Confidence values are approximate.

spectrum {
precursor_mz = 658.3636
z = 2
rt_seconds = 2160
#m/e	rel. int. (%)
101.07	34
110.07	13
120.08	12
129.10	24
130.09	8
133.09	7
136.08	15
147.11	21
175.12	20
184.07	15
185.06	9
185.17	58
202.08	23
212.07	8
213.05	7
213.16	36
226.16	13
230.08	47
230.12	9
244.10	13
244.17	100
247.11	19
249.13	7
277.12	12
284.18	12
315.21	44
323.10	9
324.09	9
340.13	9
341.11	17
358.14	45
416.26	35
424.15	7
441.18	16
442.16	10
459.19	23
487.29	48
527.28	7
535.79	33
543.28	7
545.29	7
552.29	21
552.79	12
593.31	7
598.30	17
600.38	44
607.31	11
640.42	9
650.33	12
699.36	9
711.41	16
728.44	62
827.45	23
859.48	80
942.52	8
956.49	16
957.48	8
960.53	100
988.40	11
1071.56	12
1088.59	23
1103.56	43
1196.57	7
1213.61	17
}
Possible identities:
1. IVFETQNSIHK - 0.99
PTMs: none
Molecular formula: C59H94N16O18
Protein match: Nucleoside deaminase (RAK27_11455, A0AAW9JUK0)
Observed mass: 1314.713 Da
Order not fixed by the main ion series: I1-V2, T5-I9
Ions assigned: 101.07: imm. Q, 110.07: imm. H, 120.08: imm. F, 129.10: y1-H2O, 130.09: y1-NH3, 147.11: y1, 185.17: a2, 213.16: b2, 284.18: y2, 543.28: y9-H2O++, 593.31: y10-NH3++, 827.45: y7, 956.49: y8, 1103.56: y9

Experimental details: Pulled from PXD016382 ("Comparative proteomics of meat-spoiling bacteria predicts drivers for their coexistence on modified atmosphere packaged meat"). Experimental condition: material: bacterial cells; medium: meat simulation medium; time: exponential growth phase. The digest was prepared with trypsin. MS2 spectra: HCD, acquired on Q Exactive HF-X.